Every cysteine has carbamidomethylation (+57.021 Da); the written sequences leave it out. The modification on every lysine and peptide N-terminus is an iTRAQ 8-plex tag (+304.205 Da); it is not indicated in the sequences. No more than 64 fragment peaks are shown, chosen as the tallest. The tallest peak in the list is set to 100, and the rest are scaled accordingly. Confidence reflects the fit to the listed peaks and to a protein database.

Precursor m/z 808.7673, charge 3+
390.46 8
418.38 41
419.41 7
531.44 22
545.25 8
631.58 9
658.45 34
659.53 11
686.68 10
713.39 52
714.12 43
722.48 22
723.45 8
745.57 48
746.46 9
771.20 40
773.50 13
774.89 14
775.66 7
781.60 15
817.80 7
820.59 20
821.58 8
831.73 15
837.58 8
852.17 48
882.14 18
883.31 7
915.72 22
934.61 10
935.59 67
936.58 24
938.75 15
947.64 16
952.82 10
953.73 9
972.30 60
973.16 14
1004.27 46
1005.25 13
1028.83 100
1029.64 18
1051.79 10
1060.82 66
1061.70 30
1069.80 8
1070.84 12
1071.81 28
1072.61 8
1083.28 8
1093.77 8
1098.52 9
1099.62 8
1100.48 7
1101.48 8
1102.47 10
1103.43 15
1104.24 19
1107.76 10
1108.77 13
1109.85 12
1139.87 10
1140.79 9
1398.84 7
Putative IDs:
1. ILSSDDYGKDLTSVM(ox)R: 99%
PTMs: oxidation on M15
Molecular formula: C90[13C]14H174N26[15N]2O35S
Calculated mass: 2423.2827 Da
Fragment assignments: 722.48 = y6, 837.58 = y7, 745.57 = y10++, 947.64 = y14++, 1004.27 = y15++, 418.38 = b1, 531.44 = b2, 820.59 = b5, 935.59 = b6, 1098.52 = b7, 852.17 = b10++, 390.46 = a1, 723.45 = y6 isotope, 821.58 = b5 isotope, 936.58 = b6 isotope

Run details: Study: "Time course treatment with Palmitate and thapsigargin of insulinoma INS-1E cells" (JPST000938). The biological material was derived from Rattus rattus. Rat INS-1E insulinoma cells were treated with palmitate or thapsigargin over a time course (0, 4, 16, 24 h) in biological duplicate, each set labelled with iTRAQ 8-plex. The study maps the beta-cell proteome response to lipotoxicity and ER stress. The sample: material: INS-1E insulinoma cells; strain: INS-1E. Protease used: trypsin. How were the spectra acquired? On LTQ Orbitrap Velos, using CID. MS2 resolution: low (0.5 m/z tolerance).